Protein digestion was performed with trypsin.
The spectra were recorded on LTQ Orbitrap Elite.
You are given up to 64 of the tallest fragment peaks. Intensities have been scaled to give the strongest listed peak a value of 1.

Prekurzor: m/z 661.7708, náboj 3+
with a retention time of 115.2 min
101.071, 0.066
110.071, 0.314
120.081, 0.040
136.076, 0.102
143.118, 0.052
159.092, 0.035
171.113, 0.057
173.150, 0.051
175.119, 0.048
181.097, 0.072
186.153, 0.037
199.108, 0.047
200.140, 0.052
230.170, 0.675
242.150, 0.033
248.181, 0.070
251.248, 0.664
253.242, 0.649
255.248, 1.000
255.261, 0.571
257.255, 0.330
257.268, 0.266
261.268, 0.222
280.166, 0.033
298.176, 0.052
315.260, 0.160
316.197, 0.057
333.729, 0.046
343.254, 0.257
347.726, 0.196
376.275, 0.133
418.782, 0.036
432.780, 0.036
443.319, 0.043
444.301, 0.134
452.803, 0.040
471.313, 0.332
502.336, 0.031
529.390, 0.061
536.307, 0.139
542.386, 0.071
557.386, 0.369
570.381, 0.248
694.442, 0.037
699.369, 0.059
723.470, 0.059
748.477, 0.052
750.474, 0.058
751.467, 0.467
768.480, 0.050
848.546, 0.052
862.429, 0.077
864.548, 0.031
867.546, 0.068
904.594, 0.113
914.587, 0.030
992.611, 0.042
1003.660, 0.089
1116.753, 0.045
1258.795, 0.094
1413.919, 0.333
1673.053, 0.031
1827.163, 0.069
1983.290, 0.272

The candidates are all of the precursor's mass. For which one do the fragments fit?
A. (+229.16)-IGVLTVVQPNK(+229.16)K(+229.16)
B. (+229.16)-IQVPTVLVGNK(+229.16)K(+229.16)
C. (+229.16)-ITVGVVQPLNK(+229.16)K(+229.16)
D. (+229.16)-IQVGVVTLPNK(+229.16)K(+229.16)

Which one? B, (+229.16)-IQVPTVLVGNK(+229.16)K(+229.16).

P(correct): 0.99
Identified fragments: 101.07 -> immonium Q, 230.17 -> tag ion, 280.17 -> int VPT-H2O, 298.18 -> int VPT, 315.26 -> a1, 343.25 -> b1, 376.28 -> y1, 443.32 -> a2, 452.80 -> y4++, 471.31 -> b2, 502.34 -> y5++, 542.39 -> a3, 570.38 -> b3, 748.48 -> y10-NH3++, 750.47 -> b5-H2O, 768.48 -> b5, 867.55 -> b6, 904.59 -> y4, 1003.66 -> y5, 1116.75 -> y6, 1413.92 -> y9, 1983.29 -> prec